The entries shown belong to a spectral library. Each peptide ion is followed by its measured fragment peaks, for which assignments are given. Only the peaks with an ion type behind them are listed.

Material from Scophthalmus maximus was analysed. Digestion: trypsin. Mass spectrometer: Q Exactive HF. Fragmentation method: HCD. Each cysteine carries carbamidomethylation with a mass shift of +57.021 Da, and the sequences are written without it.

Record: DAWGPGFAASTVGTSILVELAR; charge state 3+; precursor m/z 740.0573
m/z 159.091 intensité 1000 [imm. W]
m/z 700.436 intensité 919 [y6]
m/z 1058.621 intensité 700 [y10]
m/z 587.354 intensité 680 [y5]
m/z 120.081 intensité 406 [imm. F]
m/z 430.171 intensité 349 [b4]
m/z 813.511 intensité 335 [y7]
m/z 488.283 intensité 299 [y4]
m/z 900.554 intensité 289 [y8]
m/z 175.119 intensité 201 [y1]
m/z 201.123 intensité 177 [TV internal]
m/z 1040.611 intensité 173 [y10-H2O]
m/z 1001.606 intensité 172 [y9]
m/z 199.180 intensité 147 [IL-CO internal]
m/z 373.147 intensité 146 [b3]
m/z 1157.682 intensité 139 [y11]
m/z 246.156 intensité 127 [y2]
m/z 159.077 intensité 118 [a2]
m/z 802.354 intensité 117 [b8]
m/z 173.130 intensité 114 [TV-CO internal]
m/z 837.463 intensité 102 [y17-H2O^2+]
m/z 187.071 intensité 101 [b2]
m/z 359.241 intensité 92 [y3]
m/z 243.133 intensité 88 [EL internal]
m/z 227.175 intensité 85 [IL internal]
How sure: 99%

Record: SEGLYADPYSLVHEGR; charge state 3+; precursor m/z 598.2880
m/z 529.275 intensité 1000 [y9^2+]
m/z 136.076 intensité 844 [imm. Y]
m/z 1057.544 intensité 660 [y9]
m/z 274.103 intensité 631 [b3]
m/z 189.087 intensité 594 [a2]
m/z 217.082 intensité 591 [b2]
m/z 797.424 intensité 432 [y7]
m/z 143.118 intensité 367 [GL-CO internal]
m/z 498.242 intensité 354 [y4]
m/z 586.788 intensité 316 [y10^2+]
m/z 703.839 intensité 247 [y12^2+]
m/z 622.304 intensité 246 [y11^2+]
m/z 960.493 intensité 189 [y8]
m/z 110.072 intensité 180 [imm. H]
m/z 359.194 intensité 170 [a4]
m/z 350.135 intensité 168 [YAD internal]
m/z 175.119 intensité 162 [y1]
m/z 235.108 intensité 160 [YA internal]
m/z 710.393 intensité 159 [y6]
m/z 1172.577 intensité 156 [y10]
m/z 232.141 intensité 122 [y2]
m/z 171.114 intensité 114 [GL internal]
m/z 233.129 intensité 113 [PY-CO internal]
m/z 334.178 intensité 111 [GLY internal]
m/z 207.114 intensité 106 [YA-CO internal]
m/z 1243.611 intensité 97 [y11]
m/z 201.125 intensité 92 [SL internal]
m/z 261.124 intensité 86 [PY internal]
m/z 387.190 intensité 84 [b4]
m/z 361.186 intensité 78 [y3]
How sure: 99%